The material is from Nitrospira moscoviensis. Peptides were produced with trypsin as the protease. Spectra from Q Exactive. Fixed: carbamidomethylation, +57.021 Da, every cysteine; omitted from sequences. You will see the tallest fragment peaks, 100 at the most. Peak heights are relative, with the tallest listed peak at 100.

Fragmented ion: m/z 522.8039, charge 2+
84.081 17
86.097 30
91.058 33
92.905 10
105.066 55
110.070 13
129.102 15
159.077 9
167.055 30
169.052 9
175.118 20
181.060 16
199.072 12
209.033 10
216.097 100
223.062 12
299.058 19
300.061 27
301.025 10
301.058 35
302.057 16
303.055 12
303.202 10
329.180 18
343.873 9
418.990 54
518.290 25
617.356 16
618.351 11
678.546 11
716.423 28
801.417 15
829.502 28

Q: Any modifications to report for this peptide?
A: No reportable modification.

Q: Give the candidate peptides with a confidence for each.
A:
1) SQIVVSQGVK | 99%

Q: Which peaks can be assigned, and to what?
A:
y3: 303.202
y5: 518.290
y6: 617.356
y7: 716.423
y8: 829.502
b2: 216.097
b3: 329.180
y1-H2O: 129.102
b2-NH3: 199.072
imm(K-NH3): 84.081
imm(L/I): 86.097

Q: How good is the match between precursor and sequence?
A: The m/z calculates to 522.8060, so the error is -4.1 ppm.

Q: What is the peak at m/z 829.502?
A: mz=829.502; ion=y8; description=the last 8 residues (IVVSQGVK), charge 1+

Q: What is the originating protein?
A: UDP-N-acetylmuramoyl-tripeptide--D-alanyl-D-alanine ligase (murF, A0A0K2G873), residues 336 to 345.

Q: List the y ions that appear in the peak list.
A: y3, y5, y6, y7 and y8.